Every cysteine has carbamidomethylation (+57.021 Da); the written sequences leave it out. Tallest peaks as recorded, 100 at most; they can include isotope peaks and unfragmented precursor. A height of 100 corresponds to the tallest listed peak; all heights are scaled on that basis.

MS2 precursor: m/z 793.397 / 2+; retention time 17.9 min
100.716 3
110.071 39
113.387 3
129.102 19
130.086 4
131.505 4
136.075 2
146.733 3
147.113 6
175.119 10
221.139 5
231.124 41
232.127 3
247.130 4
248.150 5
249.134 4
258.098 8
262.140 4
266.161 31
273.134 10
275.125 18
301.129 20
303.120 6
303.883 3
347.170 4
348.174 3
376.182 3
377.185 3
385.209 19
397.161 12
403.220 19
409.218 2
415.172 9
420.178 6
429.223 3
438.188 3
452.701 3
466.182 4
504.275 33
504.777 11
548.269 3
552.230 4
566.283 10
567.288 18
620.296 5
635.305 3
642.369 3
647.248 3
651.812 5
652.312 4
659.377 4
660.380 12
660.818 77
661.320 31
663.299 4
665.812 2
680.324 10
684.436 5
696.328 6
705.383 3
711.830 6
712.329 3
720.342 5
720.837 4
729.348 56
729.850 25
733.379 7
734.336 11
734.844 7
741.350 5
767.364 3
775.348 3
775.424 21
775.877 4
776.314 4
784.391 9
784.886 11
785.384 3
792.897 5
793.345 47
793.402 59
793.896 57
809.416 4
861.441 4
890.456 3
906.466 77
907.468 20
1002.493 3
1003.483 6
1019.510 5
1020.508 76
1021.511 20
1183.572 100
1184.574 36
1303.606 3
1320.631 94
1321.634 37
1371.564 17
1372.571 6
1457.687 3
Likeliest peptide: KHHYNPLESASFR (very strong)
Mods: none | Theoretical neutral mass: 1584.7797 Da | Intensity explained: 66% | Protein: Nebulette (NEBL, O76041) | Protein positions: 243-255 | Order not shown by the fragments: S9-A10, S11-F12
Fragment matches: 175.119 y1 | 409.218 y3 | 567.288 y5 | 696.328 y6 | 809.416 y7 | 906.466 y8 | 1020.508 y9 | 1183.572 y10 | 1320.631 y11 | 660.818 y11^2 | 1457.687 y12 | 729.348 y12^2 | 266.161 b2 | 403.220 b3 | 566.283 b4 | 680.324 b5 | 890.456 b7 | 1019.510 b8 | 1003.483 y9-NH3 | 1303.606 y11-NH3 | 651.812 y11-H2O^2 | 720.342 y12-H2O^2 | 248.150 b2-H2O | 249.134 b2-NH3 | 385.209 b3-H2O | 548.269 b4-H2O | 663.299 b5-NH3 | 784.391 precursor-H2O^2 | 784.886 precursor-NH3^2 | 247.130 internal HH-CO | 273.134 internal HY-CO | 275.125 internal HH | 301.129 internal HY | 415.172 internal HYN | 438.188 internal HHY | 552.230 internal HHYN | 110.071 immonium H | 136.075 immonium Y | 652.312 y11-H2O^2 M+1 | 661.320 y11^2 M+1 | 720.837 y12-H2O^2 M+1 | 729.850 y12^2 M+1 | 785.384 precursor-NH3^2 M+1 | 907.468 y8 M+1 | 1021.511 y9 M+1 | 1184.574 y10 M+1 | 1321.634 y11 M+1

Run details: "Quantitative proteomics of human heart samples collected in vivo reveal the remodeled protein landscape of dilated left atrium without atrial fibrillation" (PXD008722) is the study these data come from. Organism(s): Homo sapiens. Tissue homogenized, TCA precipitated, reduced/alkylated, Lys-C/trypsin in-solution digest, C18 SepPak desalting, high-pH reversed-phase prefractionation into 12 fractions; nano-LC C18 1 h gradient, Q Exactive HF, positive ESI, data-dependent Top12 HCD. Sample conditions: material: right atrium biopsy; clinical group: mitral valve regurgitation; fraction: 10. The peptides come from proteins digested with trypsin. Fragmentation by HCD.